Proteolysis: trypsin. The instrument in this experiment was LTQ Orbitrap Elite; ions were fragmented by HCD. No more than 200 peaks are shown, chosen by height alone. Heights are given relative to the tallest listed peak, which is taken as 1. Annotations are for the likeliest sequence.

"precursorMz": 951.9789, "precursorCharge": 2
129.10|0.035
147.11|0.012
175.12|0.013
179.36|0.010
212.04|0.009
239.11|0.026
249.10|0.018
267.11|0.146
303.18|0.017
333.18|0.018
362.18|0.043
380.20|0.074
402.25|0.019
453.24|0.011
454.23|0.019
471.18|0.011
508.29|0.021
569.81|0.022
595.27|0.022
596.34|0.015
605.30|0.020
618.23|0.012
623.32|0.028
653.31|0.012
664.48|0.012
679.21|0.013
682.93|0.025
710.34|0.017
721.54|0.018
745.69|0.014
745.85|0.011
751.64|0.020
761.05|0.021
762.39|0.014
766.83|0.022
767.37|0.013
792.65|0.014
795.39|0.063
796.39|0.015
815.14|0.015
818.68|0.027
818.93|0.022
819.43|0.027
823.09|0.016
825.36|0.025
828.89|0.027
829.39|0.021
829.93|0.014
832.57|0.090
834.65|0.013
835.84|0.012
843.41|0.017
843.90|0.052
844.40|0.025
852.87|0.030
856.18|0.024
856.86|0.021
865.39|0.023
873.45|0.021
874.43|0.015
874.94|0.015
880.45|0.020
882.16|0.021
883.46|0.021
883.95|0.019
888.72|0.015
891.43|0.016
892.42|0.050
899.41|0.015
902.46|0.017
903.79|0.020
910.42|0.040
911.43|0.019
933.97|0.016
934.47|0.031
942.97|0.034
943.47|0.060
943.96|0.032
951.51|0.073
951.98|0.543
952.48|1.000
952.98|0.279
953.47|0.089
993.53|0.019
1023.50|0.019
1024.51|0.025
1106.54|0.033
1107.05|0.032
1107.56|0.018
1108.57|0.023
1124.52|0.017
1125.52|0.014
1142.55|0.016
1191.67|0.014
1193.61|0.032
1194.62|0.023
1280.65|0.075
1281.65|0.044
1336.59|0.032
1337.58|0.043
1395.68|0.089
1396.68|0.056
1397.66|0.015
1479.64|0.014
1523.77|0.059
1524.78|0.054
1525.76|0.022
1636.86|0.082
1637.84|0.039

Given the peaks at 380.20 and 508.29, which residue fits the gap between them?
The peaks are 128.09 apart, matching lysine (K) with residue mass 128.09.

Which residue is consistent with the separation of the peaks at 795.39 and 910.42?
The gap is 115.03, which matches aspartate (D), residue mass 115.03.

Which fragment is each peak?
175.12  y(1)
239.11  a(2)
249.10  b(2)-18
267.11  b(2)
303.18  y(2)
362.18  b(3)-18
380.20  b(3)
402.25  y(3)
508.29  b(4)
605.30  b(5)-18
623.32  b(5)
710.34  b(6)
762.39  y(13)^2+
767.37  b(7)
795.39  y(6)
796.39  y(6) M+1
818.93  y(14)^2+
819.43  y(14)^2+ M+1
880.45  b(8)
883.46  y(15)^2+
892.42  y(7)-18
910.42  y(7)
911.43  y(7) M+1
942.97  prec-18^2+
943.47  prec-17^2+
951.98  prec^2+
952.48  prec^2+ M+1
952.98  prec^2+ M+2
993.53  b(9)
1023.50  y(8)
1108.57  b(10)
1193.61  y(10)
1194.62  y(10) M+1
1280.65  y(11)
1281.65  y(11) M+1
1395.68  y(12)
1396.68  y(12) M+1
1523.77  y(13)
1524.78  y(13) M+1
1636.86  y(14)

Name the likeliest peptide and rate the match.
HEIKDSGLLDYTEVQR (prob. 0.99)

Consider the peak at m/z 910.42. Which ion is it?
Peak at m/z 910.42, assigned y(7): the last 7 residues (DYTEVQR), charge 1+.

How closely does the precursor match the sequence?
Theory gives m/z 951.9814; the error is then -2.7 ppm.